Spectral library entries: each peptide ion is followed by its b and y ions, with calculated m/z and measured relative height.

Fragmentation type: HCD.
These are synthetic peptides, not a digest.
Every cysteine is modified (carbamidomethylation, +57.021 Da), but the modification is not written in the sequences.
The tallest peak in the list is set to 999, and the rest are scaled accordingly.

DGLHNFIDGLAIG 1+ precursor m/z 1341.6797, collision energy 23
1266.6477 <999> b12; 1153.5636 <699> b11; 1082.5265 <639> b10; 912.4210 <420> b8; 797.3940 <290> b7;
684.3100 <140> b6; 1226.6528 <110> y12; 969.4424 <100> b9; 537.2416 <80> b5; 1056.5472 <80> y10;
423.1987 <50> b4; 919.4883 <30> y9; 805.4454 <20> y8; 1169.6313 <10> y11

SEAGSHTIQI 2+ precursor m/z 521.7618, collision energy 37
217.0819 <999> b2; 670.2791 <280> b7; 132.1019 <240> y1; 478.2458 <120> y9^2+; 569.2314 <120> b6;
826.4418 <110> y8; 783.3632 <90> b8; 260.1605 <80> y2; 288.1190 <60> b3; 911.4218 <50> b9;
611.3511 <30> y5; 335.6432 <20> b7^2+; 345.1405 <10> b4; 432.1725 <10> b5

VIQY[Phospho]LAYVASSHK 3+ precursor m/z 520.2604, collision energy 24
673.8107 <999> y11^2+; 529.2729 <529> y5; 730.3527 <360> y12^2+; 768.3691 <310> b6; 628.3413 <260> y6;
931.4325 <240> b7; 213.1598 <230> b2; 458.2358 <160> y4; 609.7814 <130> y10^2+; 791.4046 <130> y7;
697.3320 <110> b5; 314.6743 <100> y6^2+; 396.2060 <100> y7^2+; 584.2480 <60> b4; 147.1128 <50> y1;
265.1401 <40> y5^2+; 431.7245 <40> y8^2+; 862.4418 <40> y8; 341.2183 <30> b3; 488.2665 <30> y9^2+;
975.5258 <20> y9; 284.1717 <10> y2; 371.2037 <10> y3

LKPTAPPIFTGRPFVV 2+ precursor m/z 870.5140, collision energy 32
615.3557 <999> y11^2+; 1229.7041 <689> y11; 1498.8417 <230> y14; 1132.6514 <220> y10; 749.9245 <120> y14^2+;
922.5145 <110> y8; 1300.7412 <90> y12; 242.1863 <60> b2; 566.8293 <60> y10^2+; 775.4461 <60> y7;
1401.7889 <50> y13; 511.3239 <40> b5; 813.9719 <40> y15^2+; 650.8743 <30> y12^2+; 674.3984 <30> y6;
1035.5986 <30> y9; 461.2758 <20> y4

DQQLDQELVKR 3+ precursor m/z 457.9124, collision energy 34
444.2509 <999> y7^2+; 244.0928 <793> b2; 500.7929 <673> y8^2+; 402.2823 <532> y3; 515.3664 <532> y4;
175.1190 <510> y1; 644.4090 <434> y5; 303.2139 <402> y2; 386.7374 <391> y6^2+; 887.4945 <391> y7;
772.4676 <239> y6; 372.1514 <130> b3; 564.8222 <119> y9^2+; 258.1868 <109> y4^2+; 322.7081 <65> y5^2+;
1000.5786 <43> y8; 201.6448 <33> y3^2+; 485.2354 <33> b4

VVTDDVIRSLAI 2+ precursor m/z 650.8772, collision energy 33
1102.6102 <999> y10; 199.1441 <470> b2; 886.5356 <230> y8; 1001.5626 <230> y9; 672.4403 <210> y6;
203.1390 <150> y2; 559.3562 <150> y5; 771.5087 <150> y7; 132.1019 <110> y1; 1098.6154 <90> b10;
985.5313 <70> b9; 1169.6525 <70> b11; 1201.6787 <60> y11; 300.1918 <50> b3; 530.2457 <40> b5;
493.2693 <30> b9^2+; 898.4993 <30> b8; 449.7533 <20> b8^2+; 629.3141 <20> b6

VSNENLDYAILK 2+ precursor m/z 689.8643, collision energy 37
260.1969 <999> y2; 147.1128 <699> y1; 607.3813 <679> y5; 722.4083 <599> y6; 444.3181 <519> y4;
373.2809 <500> y3; 949.5353 <350> y8; 835.4924 <320> y7; 187.1077 <310> b2; 1078.5779 <140> y9;
301.1506 <100> b3; 1279.6528 <90> y11; 430.1932 <80> b4; 1192.6208 <80> y10; 544.2361 <30> b5;
657.3203 <20> b6; 772.3472 <20> b7

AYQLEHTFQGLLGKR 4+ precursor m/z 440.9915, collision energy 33
473.3195 <999> y4; 360.2354 <839> y3; 643.4250 <649> y6; 175.1190 <350> y1; 771.4835 <280> y7;
578.8329 <190> y10^2+; 235.1077 <160> b2; 237.1634 <150> y4^2+; 586.4035 <150> y5; 918.5519 <140> y8;
1019.5997 <130> y9; 699.8962 <120> y12^2+; 322.2161 <70> y6^2+; 386.2244 <70> y10^3+; 510.3035 <70> y9^2+;
303.2139 <60> y2; 293.7054 <40> y5^2+; 459.7796 <40> y8^2+; 180.6213 <30> y3^2+; 363.1663 <30> b3;
466.9333 <30> y12^3+; 763.9255 <30> y13^2+; 1175.5480 <20> b10